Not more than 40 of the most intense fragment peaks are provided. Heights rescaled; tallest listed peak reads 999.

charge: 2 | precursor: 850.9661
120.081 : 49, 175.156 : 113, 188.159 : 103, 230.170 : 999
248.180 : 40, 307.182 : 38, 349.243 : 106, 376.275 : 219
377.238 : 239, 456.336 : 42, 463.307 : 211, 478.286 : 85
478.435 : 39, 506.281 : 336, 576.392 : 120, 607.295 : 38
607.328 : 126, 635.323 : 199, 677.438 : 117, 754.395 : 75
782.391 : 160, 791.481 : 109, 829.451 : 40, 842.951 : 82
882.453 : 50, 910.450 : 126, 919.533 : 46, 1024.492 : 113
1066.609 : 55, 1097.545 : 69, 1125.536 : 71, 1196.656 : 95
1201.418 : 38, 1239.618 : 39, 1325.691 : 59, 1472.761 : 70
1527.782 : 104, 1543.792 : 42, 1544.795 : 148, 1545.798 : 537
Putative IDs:
1. (tmt)-FEEFQNTLSK(tmt)	99%
Monoisotopic mass: 1699.9187 Da
Error: -0.6 ppm
Share of listed intensity explained: 69%
Cleavages seen: 9 of 9
Protein: Alpha-taxilin (Txlna, Q6PAM1)
Protein's organism: Mus musculus
Order taken from the database: none
What each peak is: immonium F = 120.08, tag ion = 230.17, a1 = 349.24, y1 = 376.28, b1 = 377.24, y2 = 463.31, a2 = 478.29, b2 = 506.28, y3 = 576.39, a3 = 607.33, b3 = 635.32, y4 = 677.44, a4 = 754.40, b4 = 782.39, y5 = 791.48, a5 = 882.45, b5 = 910.45, y6 = 919.53, b6 = 1024.49, y7 = 1066.61, a7 = 1097.55, b7 = 1125.54

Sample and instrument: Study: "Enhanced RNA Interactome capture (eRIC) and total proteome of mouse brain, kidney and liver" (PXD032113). Source organism: Mus musculus. Organ cryosections UV-crosslinked (254 nm) or not, lysed, poly(A) RNPs captured on LNA2.T beads and RNase-eluted; SP3 digestion, TMT10plex labelling, high-pH fractionation; nano-LC C18 on Orbitrap Fusion Lumos, positive DDA. Sample conditions: strain: C57BL/6J; genotype: wild type. The protease here was trypsin. Measured on Orbitrap Fusion Lumos.